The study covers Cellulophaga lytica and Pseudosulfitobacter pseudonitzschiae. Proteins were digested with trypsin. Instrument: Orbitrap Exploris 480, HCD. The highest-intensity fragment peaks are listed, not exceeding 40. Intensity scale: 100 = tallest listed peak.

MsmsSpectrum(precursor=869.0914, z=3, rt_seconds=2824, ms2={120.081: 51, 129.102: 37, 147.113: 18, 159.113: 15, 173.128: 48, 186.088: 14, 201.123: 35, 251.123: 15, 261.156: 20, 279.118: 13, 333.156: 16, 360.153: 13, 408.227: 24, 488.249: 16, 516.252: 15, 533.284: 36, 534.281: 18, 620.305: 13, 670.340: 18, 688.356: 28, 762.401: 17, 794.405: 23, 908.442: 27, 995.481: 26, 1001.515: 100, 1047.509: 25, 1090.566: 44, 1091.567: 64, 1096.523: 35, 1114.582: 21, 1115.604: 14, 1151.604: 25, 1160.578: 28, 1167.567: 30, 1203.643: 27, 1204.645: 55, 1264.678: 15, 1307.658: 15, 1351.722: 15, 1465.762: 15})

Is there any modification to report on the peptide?
No, none.

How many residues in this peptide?
23 residues.

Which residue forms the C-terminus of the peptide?
Lysine, i.e. K.

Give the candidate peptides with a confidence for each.
TKEETVPDFIFMATSNGESIFNK (prob. 0.99)

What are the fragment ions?
immonium F = 120.081 | y1-H2O+ = 129.102 | y1+ = 147.113 | y2+ = 261.156 | int TSNG = 360.153 | y3+ = 408.227 | int PDFIF = 620.305 | b6-H2O+ = 670.340 | b6+ = 688.356 | y7+ = 794.405 | y8+ = 908.442 | y9+ = 995.481 | b9+ = 1047.509 | y10+ = 1096.523 | b10+ = 1160.578 | y11+ = 1167.567 | b11+ = 1307.658

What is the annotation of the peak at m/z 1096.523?
The signal at m/z 1096.523 is annotated y10+: the last 10 residues (TSNGESIFNK), charge 1+.

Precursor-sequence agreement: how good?
The deviation from the calculated m/z of 869.0879 is +4.1 ppm.

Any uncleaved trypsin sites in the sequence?
1 found, after K2.